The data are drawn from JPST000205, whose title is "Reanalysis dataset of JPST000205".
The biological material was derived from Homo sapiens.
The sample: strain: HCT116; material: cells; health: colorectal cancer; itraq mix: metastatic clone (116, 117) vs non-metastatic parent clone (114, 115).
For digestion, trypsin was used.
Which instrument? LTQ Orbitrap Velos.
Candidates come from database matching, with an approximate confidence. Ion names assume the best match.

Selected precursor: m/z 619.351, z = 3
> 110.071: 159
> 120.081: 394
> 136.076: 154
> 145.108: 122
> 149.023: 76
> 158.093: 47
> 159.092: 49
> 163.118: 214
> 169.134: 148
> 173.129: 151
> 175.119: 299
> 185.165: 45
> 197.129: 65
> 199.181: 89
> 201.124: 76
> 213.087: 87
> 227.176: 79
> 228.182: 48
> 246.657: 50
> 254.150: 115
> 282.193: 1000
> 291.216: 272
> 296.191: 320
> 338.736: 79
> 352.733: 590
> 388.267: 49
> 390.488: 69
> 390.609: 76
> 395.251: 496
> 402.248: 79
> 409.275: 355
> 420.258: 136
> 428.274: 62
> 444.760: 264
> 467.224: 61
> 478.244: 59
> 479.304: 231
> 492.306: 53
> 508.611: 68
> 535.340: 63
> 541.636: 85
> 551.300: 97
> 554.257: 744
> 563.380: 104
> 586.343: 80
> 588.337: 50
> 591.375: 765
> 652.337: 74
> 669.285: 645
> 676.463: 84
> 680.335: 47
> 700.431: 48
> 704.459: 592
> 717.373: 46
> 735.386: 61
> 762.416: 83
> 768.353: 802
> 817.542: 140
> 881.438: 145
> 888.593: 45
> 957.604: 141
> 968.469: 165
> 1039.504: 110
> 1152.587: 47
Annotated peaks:
110.07,Imm-H
136.08,Imm-Y
145.11,intact tag
158.09,y1-NH3+
169.13,PV-CO internal
173.13,SI-CO internal
175.12,y1+
197.13,PV internal
199.18,IL-CO internal
201.12,SI internal
227.18,IL internal
246.66,b3++
296.19,b4++
352.73,b5++
395.25,b2+
409.28,b6++
467.22,y3+
479.30,b8-H2O++
492.31,b3+
554.26,y4+
563.38,a4+
591.38,b4+
669.29,y5+
676.46,a5+
704.46,b5+
768.35,y6+
817.54,b6+
881.44,y7+
957.60,b8-H2O+
968.47,y8+
1039.50,y9+
1152.59,y10+
Suggested sequence: [iTRAQ4plex]-LHPVILASIVDSYER [near certain, 99%]
Calculated mass: 1855.0325 Da
Bond coverage: 12 of 14
Protein match: Eukaryotic translation initiation factor 3 subunit F (EIF3F, O00303)
Taxon: Homo sapiens
Order not shown by the fragments: L1-H2, Y13-E14